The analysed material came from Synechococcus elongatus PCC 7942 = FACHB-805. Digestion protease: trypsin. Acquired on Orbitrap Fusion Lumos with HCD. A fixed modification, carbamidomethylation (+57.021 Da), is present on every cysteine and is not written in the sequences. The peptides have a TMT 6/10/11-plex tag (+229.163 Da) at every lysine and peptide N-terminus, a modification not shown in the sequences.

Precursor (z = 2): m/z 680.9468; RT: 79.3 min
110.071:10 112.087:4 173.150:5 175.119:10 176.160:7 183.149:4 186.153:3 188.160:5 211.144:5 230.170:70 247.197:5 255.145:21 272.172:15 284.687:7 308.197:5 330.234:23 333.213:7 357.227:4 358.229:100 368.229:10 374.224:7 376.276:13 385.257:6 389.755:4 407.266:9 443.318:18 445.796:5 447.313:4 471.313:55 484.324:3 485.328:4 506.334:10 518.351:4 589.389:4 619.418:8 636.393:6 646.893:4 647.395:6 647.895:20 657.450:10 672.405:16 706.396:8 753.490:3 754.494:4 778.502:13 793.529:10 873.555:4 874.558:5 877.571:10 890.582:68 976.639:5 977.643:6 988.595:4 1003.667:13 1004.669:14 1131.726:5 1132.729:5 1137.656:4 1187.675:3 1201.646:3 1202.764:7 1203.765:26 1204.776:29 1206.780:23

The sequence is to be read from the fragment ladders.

The precursor sits at m/z 680.9468 with charge 2+, so the neutral mass is 1359.879 Da.

y series from the C-terminal end, starting value H2O + H+ (19.018):
y1 175.119: +156.101 = R
y2 272.172: +97.053 = P
y3 385.257: +113.085 = L/I
y4 484.324: +99.067 = V
y? 793.529: +309.205 = a gap of unknown composition
y? 890.582: +97.053 = P
y? 1003.667: +113.085 = L/I
MH+ minus the last y ion: 357.22 = Q with the terminal +229.16

b-ion series, N-terminus onward, starting at 1.007 (a proton):
b1 358.229: +357.222 = Q with the terminal +229.16
b2 471.313: +113.084 = L/I
b? 778.502: +307.189 = a gap of unknown composition
b? 877.571: +99.069 = V
b? 976.639: +99.068 = V
Spacing between the final b ion and MH+ minus water: 366.24 = a gap of unknown composition

The complement of y 793.529 lies 210.14 from b 778.502: possibly L/I + P

That gives QLP[210.14 Da]VVLPR; these steps do not settle the rest. Read L as L or I.

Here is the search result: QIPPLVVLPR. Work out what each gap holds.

PL weighs 210.137, for the gap of 210.14.
Whole peptide: calculated 1359.880 Da, measured 1359.879.

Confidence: 99%
Annotated peaks: {"112.087": "Imm-R-NH3", "175.119": "y1", "183.149": "internal IP-CO", "211.144": "internal IP", "230.170": "intact tag", "255.145": "y2-NH3", "272.172": "y2", "308.197": "internal IPP", "330.234": "a1", "358.229": "b1", "368.229": "y3-NH3", "385.257": "y3", "407.266": "internal PPLV", "443.318": "a2", "445.796": "y8++", "471.313": "b2", "484.324": "y4", "506.334": "internal PPLVV", "619.418": "internal PPLVVL", "778.502": "b5", "793.529": "y7", "873.555": "y8-NH3", "874.558": "y8-NH3 M+1", "877.571": "b6", "890.582": "y8", "976.639": "b7", "1003.667": "y9", "1004.669": "y9 M+1"}